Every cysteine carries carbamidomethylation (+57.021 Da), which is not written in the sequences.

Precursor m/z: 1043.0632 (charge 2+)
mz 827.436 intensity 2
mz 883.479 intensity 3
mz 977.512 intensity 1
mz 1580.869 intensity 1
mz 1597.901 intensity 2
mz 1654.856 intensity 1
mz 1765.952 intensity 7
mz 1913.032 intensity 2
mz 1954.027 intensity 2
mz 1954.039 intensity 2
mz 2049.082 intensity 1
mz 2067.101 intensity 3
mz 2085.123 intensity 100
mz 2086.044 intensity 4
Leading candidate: TASLDQSTQDLHKKVISTL (0.60); alternatively none of these (0.40)
Measured neutral mass: 2084.112 Da
Fragment matches:
883.479: b16^2
977.512: b18^2
1580.869: y14-NH3
1597.901: y14
1765.952: b16
1913.032: y17
1954.027: b18
2085.123: precursor

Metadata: Source species: Arabidopsis thaliana. Proteins were digested with chymotrypsin.